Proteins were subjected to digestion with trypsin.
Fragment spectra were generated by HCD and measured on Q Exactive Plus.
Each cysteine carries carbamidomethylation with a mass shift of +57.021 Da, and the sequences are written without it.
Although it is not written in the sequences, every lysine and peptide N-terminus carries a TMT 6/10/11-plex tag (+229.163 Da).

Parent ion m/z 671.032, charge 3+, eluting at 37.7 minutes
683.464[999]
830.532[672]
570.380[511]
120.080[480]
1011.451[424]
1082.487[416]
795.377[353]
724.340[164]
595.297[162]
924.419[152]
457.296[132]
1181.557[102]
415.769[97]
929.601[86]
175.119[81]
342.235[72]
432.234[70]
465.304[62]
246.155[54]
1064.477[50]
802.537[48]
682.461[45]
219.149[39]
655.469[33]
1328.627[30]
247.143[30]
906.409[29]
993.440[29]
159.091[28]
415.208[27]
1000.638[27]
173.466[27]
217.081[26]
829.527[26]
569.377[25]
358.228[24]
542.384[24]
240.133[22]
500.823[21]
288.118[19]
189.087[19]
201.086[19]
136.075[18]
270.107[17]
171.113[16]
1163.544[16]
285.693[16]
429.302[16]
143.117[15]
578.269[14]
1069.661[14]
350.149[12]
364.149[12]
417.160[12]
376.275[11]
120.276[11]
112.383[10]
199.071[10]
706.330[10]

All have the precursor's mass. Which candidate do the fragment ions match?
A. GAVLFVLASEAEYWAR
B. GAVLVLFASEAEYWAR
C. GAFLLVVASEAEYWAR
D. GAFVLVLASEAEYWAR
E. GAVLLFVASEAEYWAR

E; GAVLLFVASEAEYWAR. b and y ions that find a matching peak: 14 for A, 14 for B, 14 for C, 12 for D and 18 for E.

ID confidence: 99%
Annotated peaks: immonium F 120.080, immonium Y 136.075, int(AV-CO) 143.117, immonium W 159.091, int(AV) 171.113, y1 175.119, int(SE-CO) 189.087, int(SE-H2O) 199.071, int(EA) 201.086, int(SE) 217.081, int(FV-CO) 219.149, y2 246.155, int(FV) 247.143, int(ASE-H2O) 270.107, int(ASE) 288.118, int(YW) 350.149, b2 358.228, int(AEY) 364.149, y3-NH3 415.208, int(SEAE) 417.160, a3 429.302, y3 432.234, b3 457.296, a4 542.384, b4 570.380, y4-NH3 578.269, y4 595.297, a5 655.469, b5 683.464, y5-H2O 706.330, y5 724.340, y6 795.377, a6 802.537, b6 830.532, y7-H2O 906.409, y7 924.419, b7 929.601, y8-H2O 993.440, b8 1000.638, y8 1011.451, y9-H2O 1064.477, b9-H2O 1069.661, y9 1082.487, y10-H2O 1163.544, y10 1181.557, y11 1328.627